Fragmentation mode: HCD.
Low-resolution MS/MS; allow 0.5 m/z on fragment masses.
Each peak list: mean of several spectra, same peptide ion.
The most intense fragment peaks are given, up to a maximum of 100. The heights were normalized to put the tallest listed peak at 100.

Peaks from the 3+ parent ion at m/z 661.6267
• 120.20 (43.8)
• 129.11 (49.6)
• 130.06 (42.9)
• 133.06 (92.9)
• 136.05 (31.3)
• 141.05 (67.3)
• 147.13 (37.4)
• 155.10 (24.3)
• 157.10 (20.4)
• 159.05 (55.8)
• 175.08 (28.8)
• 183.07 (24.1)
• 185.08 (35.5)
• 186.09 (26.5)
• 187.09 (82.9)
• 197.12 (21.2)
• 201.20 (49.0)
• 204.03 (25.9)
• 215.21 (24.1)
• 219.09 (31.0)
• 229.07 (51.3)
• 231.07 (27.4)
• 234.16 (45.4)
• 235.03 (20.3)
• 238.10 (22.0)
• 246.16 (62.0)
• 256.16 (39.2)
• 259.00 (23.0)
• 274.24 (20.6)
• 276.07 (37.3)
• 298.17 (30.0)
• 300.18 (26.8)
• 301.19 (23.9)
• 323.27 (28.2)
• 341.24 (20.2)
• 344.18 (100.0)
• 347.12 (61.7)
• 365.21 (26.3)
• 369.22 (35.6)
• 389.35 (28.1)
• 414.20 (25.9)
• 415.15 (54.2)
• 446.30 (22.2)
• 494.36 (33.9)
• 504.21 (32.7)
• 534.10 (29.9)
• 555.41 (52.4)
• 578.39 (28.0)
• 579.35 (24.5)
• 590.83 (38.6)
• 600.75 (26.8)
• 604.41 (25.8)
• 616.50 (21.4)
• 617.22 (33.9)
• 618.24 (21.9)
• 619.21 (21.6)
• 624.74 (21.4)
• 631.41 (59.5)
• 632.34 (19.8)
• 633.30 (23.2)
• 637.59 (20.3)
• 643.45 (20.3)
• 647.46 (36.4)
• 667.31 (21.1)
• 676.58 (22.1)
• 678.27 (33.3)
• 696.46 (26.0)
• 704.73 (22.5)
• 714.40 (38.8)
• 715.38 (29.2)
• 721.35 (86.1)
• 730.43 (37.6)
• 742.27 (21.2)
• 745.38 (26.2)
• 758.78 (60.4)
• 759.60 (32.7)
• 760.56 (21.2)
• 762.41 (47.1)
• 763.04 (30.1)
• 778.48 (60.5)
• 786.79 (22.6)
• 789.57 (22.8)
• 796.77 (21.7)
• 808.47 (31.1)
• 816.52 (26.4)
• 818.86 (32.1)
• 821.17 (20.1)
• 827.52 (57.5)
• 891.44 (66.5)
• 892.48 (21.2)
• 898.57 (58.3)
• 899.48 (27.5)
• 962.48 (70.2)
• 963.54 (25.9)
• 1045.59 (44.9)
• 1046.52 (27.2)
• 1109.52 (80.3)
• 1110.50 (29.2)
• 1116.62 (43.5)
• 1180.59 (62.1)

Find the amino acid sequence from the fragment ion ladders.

At charge 3+, a precursor m/z of 661.6267 gives a neutral mass of 1981.858 Da.

y-ion ladder, read starting at the C-terminus, from H2O plus a proton (19.018):
y1 147.13: +128.11 = K/Q
y2 234.16: +87.03 = S
y3 365.21: +131.05 = M
y4 494.36: +129.15 = E
y5 631.41: +137.05 = H
y6 778.48: +147.07 = a mass that would fit F, or M(+15.99)
y7 891.44: +112.96 = L/I
y8 962.48: +71.04 = A
y9 1109.52: +147.04 = F
y10 1180.59: +71.07 = A
Subtracting the last y ion from MH+: 802.28 = unidentified residues

b fragments, read from the N-terminus, starting with one proton (1.007):
b? 187.09: +186.08 = possibly W, or A + D, or E + G, or S + V
b? 347.12: +160.03 = possibly C + G

b 347.12 plus y 1180.59 differs from the neutral mass plus two protons by 456.16 = unidentified residues

Sequence with mass gaps: {186.08}{160.03}{456.16}AFAL{147.07}HEMS(K/Q). L = Leu or Ile.

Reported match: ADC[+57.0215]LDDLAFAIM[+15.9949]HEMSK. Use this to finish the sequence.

AD accounts for the 186.08 gap (calc. 186.064).
C[+57.0215] accounts for the 160.03 gap (calc. 160.031).
LDDL accounts for the 456.16 gap (calc. 456.222).
M[+15.9949] accounts for the 147.07 gap (calc. 147.035).
The peptide's calculated mass is 1981.858 Da.

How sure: very high
Fragment assignments: {"y1+": 147.13, "y2+": 234.16, "y3+": 365.21, "y4+": 494.36, "y5+": 631.41, "y6+": 778.48, "y7+": 891.44, "y7++": 446.30, "y8+": 962.48, "y9+": 1109.52, "y9++": 555.41, "y10+": 1180.59, "y10++": 590.83, "y11++": 647.46, "y12++": 704.73, "y13++": 762.41, "y14++": 818.86, "b2+": 187.09, "b3+": 347.12, "b13++": 745.38, "y1-H2O+": 129.11, "a2+": 159.05, "imm F": 120.20, "y5+ isotope": 632.34, "y7+ isotope": 892.48, "y8+ isotope": 963.54, "y9+ isotope": 1110.50}